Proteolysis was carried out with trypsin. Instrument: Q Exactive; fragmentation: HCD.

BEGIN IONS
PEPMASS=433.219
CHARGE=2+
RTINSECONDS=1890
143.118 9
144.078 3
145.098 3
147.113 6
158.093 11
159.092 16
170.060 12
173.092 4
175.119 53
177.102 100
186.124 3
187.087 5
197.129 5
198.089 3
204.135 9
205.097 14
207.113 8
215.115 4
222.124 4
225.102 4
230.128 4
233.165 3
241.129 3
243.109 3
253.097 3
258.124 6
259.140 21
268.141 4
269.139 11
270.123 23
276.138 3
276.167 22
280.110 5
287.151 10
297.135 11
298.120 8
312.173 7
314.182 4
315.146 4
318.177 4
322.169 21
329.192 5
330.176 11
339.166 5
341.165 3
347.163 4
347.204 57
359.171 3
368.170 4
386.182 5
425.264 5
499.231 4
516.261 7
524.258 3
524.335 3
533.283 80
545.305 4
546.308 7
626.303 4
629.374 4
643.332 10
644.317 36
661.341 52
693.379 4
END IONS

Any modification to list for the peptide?
No modification to report.

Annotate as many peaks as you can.
* 175.119 = y1+
* 276.167 = y2+
* 347.204 = y3+
* 533.283 = y4+
* 661.341 = y5+
* 205.097 = b2+
* 158.093 = y1-NH3+
* 259.140 = y2-NH3+
* 329.192 = y3-H2O+
* 330.176 = y3-NH3+
* 516.261 = y4-NH3+
* 643.332 = y5-H2O+
* 644.317 = y5-NH3+
* 322.169 = y5-H2O++
* 187.087 = b2-H2O+
* 315.146 = b3-H2O+
* 177.102 = a2+
* 145.098 = int. AT-CO
* 173.092 = int. AT
* 230.128 = int. WA-CO
* 258.124 = int. WA
* 359.171 = int. WAT
* 386.182 = int. QWA
* 159.092 = imm. W

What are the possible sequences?
GFQWATR
Confidence in the match: near certain, 99%

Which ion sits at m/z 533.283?
The ion y4+ gives the peak at m/z 533.283; it corresponds to the last 4 residues (WATR), charge 1+.